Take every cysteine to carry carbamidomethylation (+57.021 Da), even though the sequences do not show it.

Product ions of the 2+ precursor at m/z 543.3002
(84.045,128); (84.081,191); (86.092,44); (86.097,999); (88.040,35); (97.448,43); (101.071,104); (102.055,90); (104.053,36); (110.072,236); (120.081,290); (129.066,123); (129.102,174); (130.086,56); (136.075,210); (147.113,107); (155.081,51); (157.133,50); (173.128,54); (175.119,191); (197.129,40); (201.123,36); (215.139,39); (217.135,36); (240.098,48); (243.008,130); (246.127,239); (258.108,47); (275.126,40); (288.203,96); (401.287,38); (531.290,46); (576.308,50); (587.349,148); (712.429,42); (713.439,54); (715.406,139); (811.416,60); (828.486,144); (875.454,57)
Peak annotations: 86.10 -> imm. L/I; 175.12 -> y1; 587.35 -> y5; 828.49 -> y7; 715.41 -> y6; 84.05 -> imm. E-H2O; 101.07 -> imm. Q; 288.20 -> y2; 102.06 -> a1; 240.10 -> b2-H2O; 258.11 -> b2; 401.29 -> y3; 88.04 -> imm. D
Likeliest peptide: EQLQADLLR
Probability: 99%
Modifications: none
Cleavages seen: 6 of 8
Measured neutral mass: 1084.586 Da

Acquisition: Taxonomy: Mus musculus. The sample: material: whole brain lysate immunoprecipitate; treatment: control IgG IP; extract: gel plug in-gel tryptic digest. Protein digestion was performed with trypsin. These spectra were measured on Q Exactive Plus.